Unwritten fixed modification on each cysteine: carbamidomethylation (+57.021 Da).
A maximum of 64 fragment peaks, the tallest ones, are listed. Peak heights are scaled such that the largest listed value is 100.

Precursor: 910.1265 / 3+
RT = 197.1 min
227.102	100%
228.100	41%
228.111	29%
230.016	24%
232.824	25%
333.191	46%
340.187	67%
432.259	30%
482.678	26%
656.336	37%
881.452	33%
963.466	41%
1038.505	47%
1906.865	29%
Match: EGDLQLDPAVPELFAAVNASCVVWK, 0.60
Labelled peaks: 333.191: y2, 340.187: int(PEL), 432.259: y3, 963.466: y8, 1038.505: b10

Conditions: The sample analysed here came from Rattus norvegicus. Conditions of this sample: strain: Wistar; material: cerebrospinal fluid extracellular vesicles; extract: size-exclusion EV isolation, RIPA lysis, tryptic digest. Enzyme used for proteolysis: trypsin. Measured on Q Exactive HF-X.